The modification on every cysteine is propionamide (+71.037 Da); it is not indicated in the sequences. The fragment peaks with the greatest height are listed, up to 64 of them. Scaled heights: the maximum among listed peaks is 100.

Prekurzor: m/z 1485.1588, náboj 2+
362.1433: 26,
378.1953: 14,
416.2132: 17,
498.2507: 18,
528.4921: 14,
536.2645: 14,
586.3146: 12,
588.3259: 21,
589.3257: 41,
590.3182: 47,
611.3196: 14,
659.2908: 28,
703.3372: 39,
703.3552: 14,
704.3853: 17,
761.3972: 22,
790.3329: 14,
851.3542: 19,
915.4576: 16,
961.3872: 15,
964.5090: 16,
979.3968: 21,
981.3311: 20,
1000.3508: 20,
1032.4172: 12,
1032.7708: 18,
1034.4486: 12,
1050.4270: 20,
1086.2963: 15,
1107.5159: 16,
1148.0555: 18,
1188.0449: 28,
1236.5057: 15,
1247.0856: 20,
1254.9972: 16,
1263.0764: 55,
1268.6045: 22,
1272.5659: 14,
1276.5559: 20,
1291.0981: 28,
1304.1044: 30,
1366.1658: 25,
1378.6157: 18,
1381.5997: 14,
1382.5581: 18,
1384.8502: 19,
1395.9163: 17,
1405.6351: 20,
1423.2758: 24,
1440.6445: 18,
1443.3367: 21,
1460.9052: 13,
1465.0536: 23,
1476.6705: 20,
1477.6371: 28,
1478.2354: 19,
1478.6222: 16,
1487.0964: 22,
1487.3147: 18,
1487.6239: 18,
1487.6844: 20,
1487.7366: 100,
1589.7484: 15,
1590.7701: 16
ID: SQCCSSLGAAWGSPCTLCQVDPICGK
Confidence: 0.90
Modifications: only the fixed ones; Error: +0.7 ppm; Protein: Fibrillin-1 (FBN1, P35555); Protein positions: 873-898; Neutral mass: 2968.303 Da; Order not fixed by the main ion series: S1-L7, G8-A9, G12-S13, C15-V20, P22-K26
Explained peaks: {"703.3372": "y6", "1477.6371": "b14", "362.1433": "a3", "588.3259": "y5", "979.3968": "b9", "1476.6705": "precursor-17^2+", "1050.4270": "b10", "851.3542": "b7", "1107.5159": "y20-18^2+", "961.3872": "b9-18", "1236.5057": "b11", "1589.7484": "y13", "1032.4172": "b10-18"}

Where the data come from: The sample is from Homo sapiens. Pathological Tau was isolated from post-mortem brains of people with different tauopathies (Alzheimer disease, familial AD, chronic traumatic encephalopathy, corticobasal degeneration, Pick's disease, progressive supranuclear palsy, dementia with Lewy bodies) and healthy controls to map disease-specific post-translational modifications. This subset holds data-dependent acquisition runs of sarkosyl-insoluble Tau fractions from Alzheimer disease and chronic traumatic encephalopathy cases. The digesting enzyme was trypsin. For these measurements the instrument was timsTOF Pro.